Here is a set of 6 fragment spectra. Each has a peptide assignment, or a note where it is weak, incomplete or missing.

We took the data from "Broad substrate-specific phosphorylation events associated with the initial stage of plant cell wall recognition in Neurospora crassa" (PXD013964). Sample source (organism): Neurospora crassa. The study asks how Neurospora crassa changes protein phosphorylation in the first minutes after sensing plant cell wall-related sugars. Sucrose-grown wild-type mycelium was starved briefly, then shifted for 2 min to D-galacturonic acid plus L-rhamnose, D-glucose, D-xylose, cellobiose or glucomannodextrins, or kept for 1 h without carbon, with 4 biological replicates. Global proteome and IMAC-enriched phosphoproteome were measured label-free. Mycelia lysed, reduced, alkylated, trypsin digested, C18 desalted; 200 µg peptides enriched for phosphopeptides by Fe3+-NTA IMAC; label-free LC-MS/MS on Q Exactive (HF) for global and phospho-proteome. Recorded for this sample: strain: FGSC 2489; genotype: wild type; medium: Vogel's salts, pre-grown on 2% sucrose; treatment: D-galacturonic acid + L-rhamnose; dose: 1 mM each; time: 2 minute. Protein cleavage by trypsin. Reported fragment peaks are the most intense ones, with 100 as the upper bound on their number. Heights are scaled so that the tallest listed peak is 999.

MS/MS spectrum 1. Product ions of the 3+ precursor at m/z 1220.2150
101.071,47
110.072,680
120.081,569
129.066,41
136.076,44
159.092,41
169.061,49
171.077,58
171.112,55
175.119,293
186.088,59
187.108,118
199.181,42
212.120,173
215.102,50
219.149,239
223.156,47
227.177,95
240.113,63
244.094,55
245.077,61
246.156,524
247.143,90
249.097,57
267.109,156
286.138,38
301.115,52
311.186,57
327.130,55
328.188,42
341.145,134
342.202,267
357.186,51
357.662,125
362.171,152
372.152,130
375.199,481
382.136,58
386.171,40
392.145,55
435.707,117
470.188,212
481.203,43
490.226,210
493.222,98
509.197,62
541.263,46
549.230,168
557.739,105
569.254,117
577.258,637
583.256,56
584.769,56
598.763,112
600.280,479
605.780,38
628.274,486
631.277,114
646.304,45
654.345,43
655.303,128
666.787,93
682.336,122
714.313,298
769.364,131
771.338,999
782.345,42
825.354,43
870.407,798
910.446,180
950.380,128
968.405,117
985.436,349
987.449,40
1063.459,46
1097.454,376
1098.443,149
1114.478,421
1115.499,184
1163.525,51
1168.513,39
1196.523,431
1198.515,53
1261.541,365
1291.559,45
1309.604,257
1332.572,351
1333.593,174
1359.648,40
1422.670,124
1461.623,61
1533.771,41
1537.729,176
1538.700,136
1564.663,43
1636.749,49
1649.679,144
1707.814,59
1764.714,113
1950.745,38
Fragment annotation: 101.071: Imm-Q, 110.072: Imm-H, 120.081: Imm-F, 129.066: int AG, 171.112: int VA, 175.119: y1, 186.088: int GQ, 187.108: int VD-CO, 199.181: int LL-CO, 215.102: int VD, 219.149: a2, 227.177: int LL, 244.094: int QD, 245.077: int DE, 246.156: y2, 247.143: b2, 249.097: int EH-H2O, 267.109: int EH, 286.138: int DVA, 301.115: int GQD, 328.188: int LDV, 341.145: int PGGE, 342.202: int EVL, 357.186: y3-H2O, 357.662: y6^2, 362.171: b3, 372.152: int AGQD, 375.199: y3, 382.136: int DEH, 386.171: y7^2, 392.145: int FED, 435.707: y8^2, 470.188: int PGGEE, 481.203: int VDEH, 490.226: y4, 493.222: y9^2, 549.230: b10^2, 557.739: y10^2, 569.254: int PGGEEV, 577.258: y5, 598.763: b11^2, 600.280: a5, 628.274: b5, 631.277: y11^2, 646.304: b12-H2O^2, 655.303: b12^2, 666.787: y12^2, 714.313: y6, 769.364: b14^2, 771.338: y7, 782.345: b7, 825.354: y15^2, 870.407: y8, 968.405: b9, 985.436: y9, 1097.454: b10, 1114.478: y10, 1196.523: b11, 1261.541: y11, 1309.604: b12, 1332.572: y12, 1422.670: b13, 1461.623: y13, 1537.729: b14, 1707.814: b16, 1764.714: y16
Candidate peptides: {"FVDEHPGGEEVLLDVAGQDSTEAFEDVGHSDEAR at M+2": "good, 90%", "FVDEHPGGEEVLLDVAGQ(deam)DSTEAFEDVGHSDEAR at M+1": "speculative, 5%"}
Deamidation and a 13C precursor both add about 1 Da.

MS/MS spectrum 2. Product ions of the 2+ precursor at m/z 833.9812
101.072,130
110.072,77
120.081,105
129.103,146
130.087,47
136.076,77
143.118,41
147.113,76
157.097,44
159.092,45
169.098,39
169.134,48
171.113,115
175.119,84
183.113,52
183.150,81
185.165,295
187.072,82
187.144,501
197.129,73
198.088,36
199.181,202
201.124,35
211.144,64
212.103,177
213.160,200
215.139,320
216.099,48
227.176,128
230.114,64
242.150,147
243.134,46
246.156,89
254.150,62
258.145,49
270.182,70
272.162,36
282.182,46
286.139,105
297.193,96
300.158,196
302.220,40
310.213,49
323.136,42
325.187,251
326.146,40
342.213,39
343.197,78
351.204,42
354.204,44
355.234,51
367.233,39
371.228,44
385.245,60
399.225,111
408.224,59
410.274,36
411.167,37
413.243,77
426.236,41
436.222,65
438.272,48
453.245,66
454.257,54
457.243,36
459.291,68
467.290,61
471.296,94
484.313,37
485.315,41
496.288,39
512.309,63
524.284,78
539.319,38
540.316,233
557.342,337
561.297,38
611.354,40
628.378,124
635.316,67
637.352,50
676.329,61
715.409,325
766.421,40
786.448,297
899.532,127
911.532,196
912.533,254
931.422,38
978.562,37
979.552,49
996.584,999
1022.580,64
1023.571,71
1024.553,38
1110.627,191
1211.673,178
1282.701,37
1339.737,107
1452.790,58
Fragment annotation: 143.118: int LG-CO, 169.098: int AP, 171.113: int LG, 183.150: int PL-CO, 187.144: a2, 197.129: b2-H2O, 198.088: int TN-H2O, 199.181: int IL-CO, 211.144: int PL, 212.103: int NP, 215.139: b2, 216.099: int TN, 227.176: int IL, 230.114: int GAT, 242.150: int LGA, 254.150: int LAS-H2O, 272.162: int LAS, 282.182: int PLA, 302.220: y2, 310.213: b3-H2O, 325.187: int NPL, 343.197: int LGAT, 355.234: int ILGA, 367.233: b4-H2O, 385.245: b4, 426.236: int TNPL, 438.272: b5-H2O, 539.319: b6-H2O, 540.316: y5-NH3, 557.342: y5, 611.354: y6-NH3, 628.378: y6, 715.409: y7, 786.448: y8, 899.532: y9, 979.552: y10-NH3, 996.584: y10, 1110.627: b12, 1211.673: y12, 1282.701: y13, 1339.737: y14
Candidate peptides: {"TILGATNPLASAPGTIR(me)": "tentative, 50%"}

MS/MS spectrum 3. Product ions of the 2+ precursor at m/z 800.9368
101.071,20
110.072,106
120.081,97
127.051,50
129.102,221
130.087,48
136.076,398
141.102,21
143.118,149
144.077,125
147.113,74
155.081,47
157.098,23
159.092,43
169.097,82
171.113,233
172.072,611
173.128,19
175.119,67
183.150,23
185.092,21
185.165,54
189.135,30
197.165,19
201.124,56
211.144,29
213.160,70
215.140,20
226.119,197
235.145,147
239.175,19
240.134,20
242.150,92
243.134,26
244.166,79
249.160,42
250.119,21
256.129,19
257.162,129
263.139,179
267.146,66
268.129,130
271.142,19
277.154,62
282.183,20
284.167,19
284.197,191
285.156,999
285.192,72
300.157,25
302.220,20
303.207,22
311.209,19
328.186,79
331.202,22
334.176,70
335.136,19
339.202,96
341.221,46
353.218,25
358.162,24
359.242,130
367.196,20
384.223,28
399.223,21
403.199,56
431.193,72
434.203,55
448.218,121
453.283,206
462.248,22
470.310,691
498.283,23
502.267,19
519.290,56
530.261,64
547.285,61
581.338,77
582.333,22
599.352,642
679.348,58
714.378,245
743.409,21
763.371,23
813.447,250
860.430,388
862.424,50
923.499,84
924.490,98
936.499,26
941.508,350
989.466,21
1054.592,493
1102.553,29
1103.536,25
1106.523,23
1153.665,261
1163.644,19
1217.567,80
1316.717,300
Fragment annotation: 101.071: Imm-Q, 136.076: Imm-Y, 141.102: int PA-CO, 143.118: int GI-CO, 144.077: a2, 169.097: int PA, 171.113: int GI, 172.072: b2, 185.165: int VI-CO, 189.135: y1, 213.160: int VI, 235.145: int YV-CO, 242.150: int IQ, 249.160: int IY-CO, 257.162: a3, 263.139: int YV, 267.146: b3-H2O, 268.129: b3-NH3, 277.154: int IY, 282.183: int PAL, 285.156: b3, 285.192: y2-NH3, 302.220: y2, 334.176: int GIY, 341.221: int VIQ, 431.193: b4-NH3, 448.218: b4, 453.283: y4-NH3, 462.248: y8-H2O^2, 470.310: y4, 519.290: y9-NH3^2, 530.261: b5-NH3, 547.285: b5, 581.338: y5-H2O, 599.352: y5, 714.378: y6, 813.447: y7, 923.499: y8-H2O, 941.508: y8, 1054.592: y9, 1153.665: y10, 1316.717: y11
Candidate peptides: {"NGIYVIQVDEPALR(me)": "good, 85%"}

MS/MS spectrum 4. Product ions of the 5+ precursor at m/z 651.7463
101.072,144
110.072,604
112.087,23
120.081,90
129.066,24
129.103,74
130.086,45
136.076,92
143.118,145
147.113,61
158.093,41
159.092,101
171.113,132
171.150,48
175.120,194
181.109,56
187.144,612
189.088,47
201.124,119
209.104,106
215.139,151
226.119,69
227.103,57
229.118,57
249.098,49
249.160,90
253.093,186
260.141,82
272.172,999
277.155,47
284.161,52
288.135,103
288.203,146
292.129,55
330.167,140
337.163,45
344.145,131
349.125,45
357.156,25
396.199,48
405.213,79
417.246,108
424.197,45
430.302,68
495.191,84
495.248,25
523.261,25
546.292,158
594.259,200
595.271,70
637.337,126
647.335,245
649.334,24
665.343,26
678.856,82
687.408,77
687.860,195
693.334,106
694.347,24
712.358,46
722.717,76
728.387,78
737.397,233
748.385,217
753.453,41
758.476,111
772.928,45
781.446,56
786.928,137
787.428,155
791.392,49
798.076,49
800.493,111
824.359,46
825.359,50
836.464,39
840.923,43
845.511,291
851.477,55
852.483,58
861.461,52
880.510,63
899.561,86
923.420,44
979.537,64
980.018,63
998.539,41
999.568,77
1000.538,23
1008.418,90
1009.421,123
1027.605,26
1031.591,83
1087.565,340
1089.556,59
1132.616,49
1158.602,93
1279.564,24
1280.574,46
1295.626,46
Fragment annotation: 101.072: Imm-Q, 110.072: Imm-H, 112.087: Imm-R-NH3, 158.093: y1-NH3, 175.120: y1, 253.093: b2, 288.203: y2, 337.163: int AQH, 349.125: b3-H2O, 417.246: y3, 424.197: int SAQH, 495.191: b5, 546.292: y4, 594.259: b6, 637.337: b12^2, 647.335: y5, 678.856: b13-H2O^2, 687.860: b13^2, 693.334: b7, 712.358: y12^2, 722.717: b21^3, 728.387: b14-H2O^2, 737.397: b14^2, 748.385: y6, 786.928: b15^2, 787.428: b15^2 M+1, 791.392: y14^2, 798.076: b23^3, 836.464: b16^2, 840.923: y15^2, 861.461: y7, 979.537: b19^2, 1087.565: y9, 1158.602: y10
Candidate peptides: {"HDNGAVVPLRVDTVVVSAQHAPEITTEELR at M+2": "firm, 99%"}

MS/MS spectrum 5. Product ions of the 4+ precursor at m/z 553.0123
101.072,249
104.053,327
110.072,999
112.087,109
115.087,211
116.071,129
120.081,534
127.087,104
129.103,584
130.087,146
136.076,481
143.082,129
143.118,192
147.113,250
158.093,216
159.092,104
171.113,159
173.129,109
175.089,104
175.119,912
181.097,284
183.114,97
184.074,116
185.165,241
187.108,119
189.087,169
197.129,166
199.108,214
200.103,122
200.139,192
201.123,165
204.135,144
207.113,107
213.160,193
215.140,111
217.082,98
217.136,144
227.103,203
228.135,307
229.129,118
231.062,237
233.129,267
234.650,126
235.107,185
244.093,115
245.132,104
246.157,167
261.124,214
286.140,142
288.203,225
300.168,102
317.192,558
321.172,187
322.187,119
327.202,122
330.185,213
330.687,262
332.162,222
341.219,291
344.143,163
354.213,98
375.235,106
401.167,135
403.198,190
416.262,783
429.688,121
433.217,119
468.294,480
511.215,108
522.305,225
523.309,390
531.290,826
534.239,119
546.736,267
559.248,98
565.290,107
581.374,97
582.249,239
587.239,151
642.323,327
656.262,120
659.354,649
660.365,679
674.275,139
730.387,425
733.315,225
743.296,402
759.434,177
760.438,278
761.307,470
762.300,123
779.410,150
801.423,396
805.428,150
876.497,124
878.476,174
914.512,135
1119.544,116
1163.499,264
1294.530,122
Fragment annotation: 101.072: Imm-Q, 104.053: Imm-M, 112.087: Imm-R-NH3, 136.076: Imm-Y, 158.093: y1-NH3, 175.119: y1, 229.129: y2-NH3, 246.157: y2, 286.140: int DVA, 300.168: y3-NH3, 317.192: y3, 321.172: y6-H2O^2, 332.162: int PYA, 401.167: int ESSP, 403.198: int PYAA, 416.262: y4, 429.688: b8^2, 511.215: b9^2, 531.290: y5, 534.239: int PYAAM, 546.736: b10^2, 559.248: a5, 582.249: b11^2, 587.239: b5, 642.323: y6-NH3, 656.262: b6-H2O, 659.354: y6, 674.275: b6, 730.387: y7, 733.315: a7, 743.296: b7-H2O, 761.307: b7, 801.423: y8, 914.512: y9, 1163.499: b11, 1294.530: b12
Candidate peptides: {"ADRDESSPYAAMLAAQDVAAR at M+1": "firm, 99%"}

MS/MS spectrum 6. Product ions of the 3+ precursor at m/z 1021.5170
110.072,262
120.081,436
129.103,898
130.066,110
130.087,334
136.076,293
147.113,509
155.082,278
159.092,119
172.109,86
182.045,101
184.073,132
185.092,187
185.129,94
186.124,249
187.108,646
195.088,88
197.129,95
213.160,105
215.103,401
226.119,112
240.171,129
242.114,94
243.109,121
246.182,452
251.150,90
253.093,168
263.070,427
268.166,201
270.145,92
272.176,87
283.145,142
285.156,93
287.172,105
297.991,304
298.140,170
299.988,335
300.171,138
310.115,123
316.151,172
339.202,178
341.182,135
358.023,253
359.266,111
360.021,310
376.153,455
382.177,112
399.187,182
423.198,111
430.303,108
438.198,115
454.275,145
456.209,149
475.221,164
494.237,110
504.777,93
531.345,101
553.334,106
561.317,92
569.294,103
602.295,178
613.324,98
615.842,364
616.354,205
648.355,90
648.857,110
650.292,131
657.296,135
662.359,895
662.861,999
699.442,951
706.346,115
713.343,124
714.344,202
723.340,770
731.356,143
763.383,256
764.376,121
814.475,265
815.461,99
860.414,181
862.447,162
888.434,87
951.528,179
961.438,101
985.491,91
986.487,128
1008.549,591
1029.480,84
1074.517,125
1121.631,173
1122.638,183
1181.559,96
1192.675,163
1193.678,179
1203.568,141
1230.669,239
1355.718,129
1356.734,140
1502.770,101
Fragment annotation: 110.072: Imm-H, 120.081: Imm-F, 129.103: y1-H2O, 130.087: y1-NH3, 136.076: Imm-Y, 147.113: y1, 185.129: int AI, 186.124: int GK, 187.108: a2, 195.088: int GH, 213.160: int LV, 215.103: b2, 243.109: int ANG, 246.182: y2, 253.093: int HD, 270.145: int PAT, 285.156: int NGL, 287.172: int TGK, 298.140: b3-H2O, 310.115: int GHD, 316.151: b3, 341.182: int PATA, 359.266: y3, 382.177: int FYA, 399.187: b4-H2O, 423.198: int IGHD, 430.303: y4, 456.209: b5-H2O, 504.777: y10^2, 531.345: y5, 553.334: int PATALV, 561.317: y11^2, 602.295: b11^2, 699.442: y7, 713.343: b7-H2O, 714.344: b7-NH3, 723.340: b14^2, 731.356: b7, 814.475: y8, 860.414: b8, 951.528: y9, 961.438: b9, 985.491: y19-NH3^2, 1008.549: y10, 1074.517: b10, 1121.631: y11, 1122.638: y11 M+1, 1181.559: b22^2, 1192.675: y12, 1193.678: y12 M+1, 1203.568: b11, 1355.718: y13
Candidate peptides: {"DVTTGKEETLEANGLFYAIGHDPATALVK at M+2": "tentative, 60%", "DVTTGKEETLEAN(deam)GLFYAIGHDPATALVK at M+1": "tentative, 40%"}
Deamidation and a 13C precursor both add about 1 Da.